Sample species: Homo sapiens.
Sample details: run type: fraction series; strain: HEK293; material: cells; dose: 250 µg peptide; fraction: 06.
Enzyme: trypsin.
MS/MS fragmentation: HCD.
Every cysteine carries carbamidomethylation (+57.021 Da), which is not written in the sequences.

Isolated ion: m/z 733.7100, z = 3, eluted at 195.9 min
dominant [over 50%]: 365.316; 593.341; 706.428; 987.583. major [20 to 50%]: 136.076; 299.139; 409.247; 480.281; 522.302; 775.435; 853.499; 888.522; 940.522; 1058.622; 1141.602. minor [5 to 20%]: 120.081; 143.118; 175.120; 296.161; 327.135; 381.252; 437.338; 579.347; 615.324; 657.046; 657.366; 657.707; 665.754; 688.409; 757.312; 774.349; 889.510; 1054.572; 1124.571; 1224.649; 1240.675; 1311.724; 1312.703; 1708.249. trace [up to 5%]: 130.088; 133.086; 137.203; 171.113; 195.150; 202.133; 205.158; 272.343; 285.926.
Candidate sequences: {"YYYGNLIAVSNSFLAYAIR as its M+1 isotope": 0.75, "YYYGN(+0.98)LIAVSNSFLAYAIR": 0.15}
From protein: Enhancer of mRNA-decapping protein 4 (EDC4, Q6P2E9)
Observed mass: 2198.108 Da (M+1 peak)
Identified fragments for the first candidate: 120.081: immonium F | 136.076: immonium Y | 143.118: int. AV-CO | 171.113: int. AV | 175.120: y1+ | 299.139: a2+ | 327.135: b2+ | 522.302: y4+ | 593.341: y5+ | 706.428: y6+ | 757.312: b6-NH3+ | 774.349: b6+ | 853.499: y7+ | 940.522: y8+ | 1054.572: y9+ | 1124.571: y10-NH3+ | 1141.602: y10+ | 1240.675: y11+ | 1311.724: y12+